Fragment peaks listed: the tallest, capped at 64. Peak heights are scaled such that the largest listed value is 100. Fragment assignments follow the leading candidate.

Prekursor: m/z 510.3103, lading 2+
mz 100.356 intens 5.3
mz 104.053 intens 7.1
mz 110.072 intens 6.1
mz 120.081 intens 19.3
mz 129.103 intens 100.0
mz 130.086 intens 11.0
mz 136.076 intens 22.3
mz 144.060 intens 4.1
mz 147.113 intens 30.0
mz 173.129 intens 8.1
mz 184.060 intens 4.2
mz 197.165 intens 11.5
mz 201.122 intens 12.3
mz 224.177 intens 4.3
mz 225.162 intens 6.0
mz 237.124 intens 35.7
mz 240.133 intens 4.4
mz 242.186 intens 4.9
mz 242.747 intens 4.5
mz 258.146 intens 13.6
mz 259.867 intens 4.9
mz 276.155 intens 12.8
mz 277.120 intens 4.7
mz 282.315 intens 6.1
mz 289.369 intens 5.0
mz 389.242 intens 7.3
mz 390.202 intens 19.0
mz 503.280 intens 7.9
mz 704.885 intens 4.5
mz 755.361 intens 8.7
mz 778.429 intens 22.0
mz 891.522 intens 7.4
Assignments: 129.10 y1-H2O | 147.11 y1 | 778.43 y6 | 120.08 immonium F | 390.20 internal LFE | 258.15 y2-H2O | 276.16 y2 | 130.09 y1-NH3 | 891.52 y7 | 389.24 y3 | 225.16 b2-NH3 | 242.19 b2 | 224.18 b2-H2O
Hits:
  KLFELIEK	99%
Molecular formula: C49H82N10O13 | Theoretical neutral mass: 1018.6063 Da | Explained intensity: 61% | Bond coverage: 5 of 7

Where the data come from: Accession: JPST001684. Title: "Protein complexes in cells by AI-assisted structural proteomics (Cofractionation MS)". Sampled organism(s): Bacillus subtilis subsp. subtilis str. 168. The sample: strain: 168. The digest was prepared with trypsin. Spectra were acquired on Q Exactive.